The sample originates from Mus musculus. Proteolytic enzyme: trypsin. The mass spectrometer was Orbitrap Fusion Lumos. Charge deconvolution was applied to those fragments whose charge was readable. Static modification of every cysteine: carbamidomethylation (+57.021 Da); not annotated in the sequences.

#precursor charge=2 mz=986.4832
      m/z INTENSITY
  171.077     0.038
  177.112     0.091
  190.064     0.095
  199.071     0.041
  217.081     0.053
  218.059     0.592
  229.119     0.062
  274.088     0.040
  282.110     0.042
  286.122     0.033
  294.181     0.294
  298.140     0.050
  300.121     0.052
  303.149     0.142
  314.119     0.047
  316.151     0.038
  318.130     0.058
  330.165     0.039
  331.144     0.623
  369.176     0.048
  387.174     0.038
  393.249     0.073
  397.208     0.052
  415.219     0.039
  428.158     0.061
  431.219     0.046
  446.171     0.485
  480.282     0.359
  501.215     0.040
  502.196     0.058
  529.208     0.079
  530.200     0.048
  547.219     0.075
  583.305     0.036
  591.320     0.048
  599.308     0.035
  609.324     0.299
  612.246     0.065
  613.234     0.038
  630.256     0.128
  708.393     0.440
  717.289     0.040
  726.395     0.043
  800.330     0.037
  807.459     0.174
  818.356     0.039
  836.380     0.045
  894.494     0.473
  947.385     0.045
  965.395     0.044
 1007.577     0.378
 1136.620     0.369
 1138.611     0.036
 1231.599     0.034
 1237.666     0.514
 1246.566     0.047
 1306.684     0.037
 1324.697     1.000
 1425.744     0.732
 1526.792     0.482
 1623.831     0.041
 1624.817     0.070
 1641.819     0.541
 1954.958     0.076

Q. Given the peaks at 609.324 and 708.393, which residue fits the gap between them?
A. The residue matching the gap of 99.069 is valine (V), residue mass 99.068.

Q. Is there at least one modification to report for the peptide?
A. No reportable modification.

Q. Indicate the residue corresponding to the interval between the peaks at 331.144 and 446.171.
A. The gap equals 115.027 and corresponds to aspartate (D), which has a residue mass of 115.027.

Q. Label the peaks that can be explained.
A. y2+ +FK at 294.18; y3+ +V at 393.25; y4+ +S at 480.28; y5+ +E at 609.32; y6+ +V at 708.39; y7+ +V at 807.46; y8+ +S at 894.49; y9+ +L at 1007.58; y10+ +E at 1136.62; y11+ +T at 1237.67; y12+ +S at 1324.70; y13+ +T at 1425.74; y14+ +T at 1526.79; y15+ +D at 1641.82; b2+ +CG at 218.06; b3+ +L at 331.14; b4+ +D at 446.17; b5+ +T at 547.22; b9+ at 965.40; y12-H2O+ at 1306.68; b4-H2O+ at 428.16; b5-H2O+ at 529.21; b6-H2O+ at 630.26; b7-H2O+ at 717.29; b9-H2O+ at 947.39; b12-H2O+ at 1246.57; a2+ at 190.06; a3+ at 303.15; int DT-H2O at 199.07; int DT at 217.08; int LD at 229.12; int VES-H2O at 298.14; int DTT-H2O at 300.12; int VES at 316.15; int DTT at 318.13; int LDT at 330.17; int SVVE at 415.22

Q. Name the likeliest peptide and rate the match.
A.
  CGLDTTSTELSVVESVFK - 99%

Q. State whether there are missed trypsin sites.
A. No.

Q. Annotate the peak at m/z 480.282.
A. The peak at m/z 480.282 belongs to y4+, i.e. the last 4 residues (SVFK), charge 1+.

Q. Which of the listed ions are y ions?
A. y2, y3, y4, y5, y6, y7, y8, y9, y10, y11, y12, y13, y14 and y15.

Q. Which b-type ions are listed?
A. b2, b3, b4, b5 and b9.